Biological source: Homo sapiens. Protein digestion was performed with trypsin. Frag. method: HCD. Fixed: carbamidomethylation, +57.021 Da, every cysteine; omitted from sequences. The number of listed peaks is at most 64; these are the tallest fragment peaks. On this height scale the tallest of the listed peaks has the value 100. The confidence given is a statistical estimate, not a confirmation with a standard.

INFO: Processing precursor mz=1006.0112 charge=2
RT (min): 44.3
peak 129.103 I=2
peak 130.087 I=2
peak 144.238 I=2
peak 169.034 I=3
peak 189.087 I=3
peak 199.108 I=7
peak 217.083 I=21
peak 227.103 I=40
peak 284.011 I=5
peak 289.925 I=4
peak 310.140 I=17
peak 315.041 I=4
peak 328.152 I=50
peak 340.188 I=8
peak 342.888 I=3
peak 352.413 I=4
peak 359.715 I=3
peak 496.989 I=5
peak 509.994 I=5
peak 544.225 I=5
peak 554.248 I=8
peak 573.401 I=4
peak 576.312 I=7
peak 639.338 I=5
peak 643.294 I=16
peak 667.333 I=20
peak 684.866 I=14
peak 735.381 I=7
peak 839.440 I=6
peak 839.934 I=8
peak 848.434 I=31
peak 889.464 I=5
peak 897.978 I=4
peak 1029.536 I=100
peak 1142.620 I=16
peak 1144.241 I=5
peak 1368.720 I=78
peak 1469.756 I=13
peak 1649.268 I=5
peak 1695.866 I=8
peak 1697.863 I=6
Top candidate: SEVPETPEIPNELSSNIR
Estimated confidence: probable, 90%
Other candidates: nothing close
Formula: C85H139N23O33 | Error: +8.6 ppm | Explained intensity: 87% | Bond coverage: 7 of 17 | Protein match: TRAF3-interacting protein 1 (TRAF3IP1, Q8TDR0) | Position in protein: 439-456
Explained peaks:
peak 129.103 I=2 "?"
peak 130.087 I=2 "?"
peak 144.238 I=2 "?"
peak 169.034 I=3 "?"
peak 189.087 I=3 "a_2"
peak 199.108 I=7 "internal TP"
peak 217.083 I=21 "b_2"
peak 227.103 I=40 "internal PE"
peak 284.011 I=5 "?"
peak 289.925 I=4 "?"
peak 310.140 I=17 "internal PET-18"
peak 315.041 I=4 "?"
peak 328.152 I=50 "internal PET"
peak 340.188 I=8 "internal PEI"
peak 342.888 I=3 "?"
peak 352.413 I=4 "?"
peak 359.715 I=3 "?"
peak 496.989 I=5 "?"
peak 509.994 I=5 "?"
peak 544.225 I=5 "?"
peak 554.248 I=8 "internal PETPE"
peak 573.401 I=4 "?"
peak 576.312 I=7 "y_5"
peak 639.338 I=5 "?"
peak 643.294 I=16 "b_6"
peak 667.333 I=20 "internal PETPEI"
peak 684.866 I=14 "y_12^2"
peak 735.381 I=7 "y_13^2"
peak 839.440 I=6 "y_15-18^2"
peak 839.934 I=8 "y_15-17^2"
peak 848.434 I=31 "y_15^2"
peak 889.464 I=5 "y_16-17^2"
peak 897.978 I=4 "y_16^2"
peak 1029.536 I=100 "y_9"
peak 1142.620 I=16 "y_10"
peak 1144.241 I=5 "?"
peak 1368.720 I=78 "y_12"
peak 1469.756 I=13 "y_13"
peak 1649.268 I=5 "?"
peak 1695.866 I=8 "y_15"
peak 1697.863 I=6 "?"